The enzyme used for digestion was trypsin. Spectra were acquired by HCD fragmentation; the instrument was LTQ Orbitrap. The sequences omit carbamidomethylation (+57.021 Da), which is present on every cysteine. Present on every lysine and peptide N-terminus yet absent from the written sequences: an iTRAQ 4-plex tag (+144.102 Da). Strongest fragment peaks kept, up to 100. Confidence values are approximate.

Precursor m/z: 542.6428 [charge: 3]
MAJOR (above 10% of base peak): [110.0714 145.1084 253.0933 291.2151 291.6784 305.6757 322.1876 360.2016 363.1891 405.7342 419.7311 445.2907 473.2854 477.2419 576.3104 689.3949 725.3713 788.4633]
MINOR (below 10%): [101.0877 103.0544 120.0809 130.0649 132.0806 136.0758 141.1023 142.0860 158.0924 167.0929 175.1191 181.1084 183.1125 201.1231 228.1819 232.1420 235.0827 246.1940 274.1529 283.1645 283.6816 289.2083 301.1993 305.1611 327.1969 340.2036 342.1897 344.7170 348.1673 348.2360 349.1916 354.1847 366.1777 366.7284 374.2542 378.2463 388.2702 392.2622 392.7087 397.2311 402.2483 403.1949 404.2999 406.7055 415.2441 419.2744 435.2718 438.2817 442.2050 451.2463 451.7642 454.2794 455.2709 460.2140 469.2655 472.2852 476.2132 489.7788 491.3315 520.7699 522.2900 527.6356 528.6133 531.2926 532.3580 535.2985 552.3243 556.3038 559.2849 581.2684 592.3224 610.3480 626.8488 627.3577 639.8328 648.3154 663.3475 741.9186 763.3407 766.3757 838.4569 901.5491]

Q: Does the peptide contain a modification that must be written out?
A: No, there is none to report.

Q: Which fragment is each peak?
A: 175.1191 y1 +R | 477.2419 y5 | 576.3104 y6 +V | 689.3949 y7 +L | 788.4633 y8 +V | 901.5491 y9 +I | 232.1420 b1 +S | 360.2016 b2 +Q | 473.2854 b3 +I | 610.3480 b4 +H | 305.6757 b4²⁺ | 725.3713 b5 +D | 363.1891 b5²⁺ | 838.4569 b6 +I | 419.7311 b6²⁺ | 469.2655 b7²⁺ +V | 158.0924 y1-NH3 | 403.1949 y4-NH3 | 460.2140 y5-NH3 | 559.2849 y6-NH3 | 342.1897 b2-H2O | 455.2709 b3-H2O | 354.1847 b5-H2O²⁺ | 445.2907 a3 | 253.0933 internal-HD | 366.1777 internal-IHD | 110.0714 H immonium | 145.1084 tag ion

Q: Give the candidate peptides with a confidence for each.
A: SQIHDIVLVGGSTR (almost certain)

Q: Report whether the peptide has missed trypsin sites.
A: There are none.